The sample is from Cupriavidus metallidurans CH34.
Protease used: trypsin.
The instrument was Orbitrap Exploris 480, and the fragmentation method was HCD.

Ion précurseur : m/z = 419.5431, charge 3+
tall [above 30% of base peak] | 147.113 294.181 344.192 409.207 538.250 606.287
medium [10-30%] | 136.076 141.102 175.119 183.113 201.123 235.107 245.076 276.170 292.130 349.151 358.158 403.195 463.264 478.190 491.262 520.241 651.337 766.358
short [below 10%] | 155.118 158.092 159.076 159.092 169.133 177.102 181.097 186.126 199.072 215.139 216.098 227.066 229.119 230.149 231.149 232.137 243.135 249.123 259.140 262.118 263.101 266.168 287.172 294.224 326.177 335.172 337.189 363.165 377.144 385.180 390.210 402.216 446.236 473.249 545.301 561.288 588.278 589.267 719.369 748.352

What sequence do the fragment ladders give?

Since the precursor at m/z 419.5431 has charge 3+, its neutral mass is 1255.607 Da.

Reading from the C-terminal end, the y series starts at water plus a proton (19.018):
y1 147.113: +128.095 = K
y2 294.181: +147.068 = F
y3 409.207: +115.026 = D
y4 538.250: +129.043 = E
y5 651.337: +113.087 = L/I
y6 766.358: +115.021 = D
Delta mass, final y ion to intact peptide (MH+): 490.26 = an unread stretch

b ladder (N-terminus first), start = proton (1.007):
b2 230.149: +229.142 = a mass that would fit K + T
b3 287.172: +57.023 = G
b4 344.192: +57.020 = G
b5 491.262: +147.070 = F
b6 606.287: +115.025 = D
b7 719.369: +113.082 = L/I

Putting the steps together: [gap 229.142]GGFDLEDFK. This is not a full sequence. L is written for L/I.

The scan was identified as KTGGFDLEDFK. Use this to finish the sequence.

- KT: calculated 229.143, observed 229.142
The whole peptide comes to 1255.608 Da, against 1255.607 measured.

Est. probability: 0.99
Fragment ions: 147.113 is y1 | 159.076 is TG internal | 201.123 is DL-CO internal | 215.139 is LE-CO internal | 216.098 is TGG internal | 227.066 is ED-H2O internal | 229.119 is DL internal | 230.149 is b2 | 235.107 is FD-CO internal | 243.135 is LE internal | 245.076 is ED internal | 262.118 is GGF internal | 263.101 is FD internal | 276.170 is y2-H2O | 287.172 is b3 | 294.181 is y2 | 344.192 is b4 | 358.158 is DLE internal | 363.165 is TGGF internal | 377.144 is GGFD internal | 409.207 is y3 | 463.264 is a5 | 473.249 is b5-H2O | 491.262 is b5 | 520.241 is y4-H2O | 538.250 is y4 | 588.278 is b6-H2O | 606.287 is b6 | 651.337 is y5 | 719.369 is b7 | 748.352 is y6-H2O | 766.358 is y6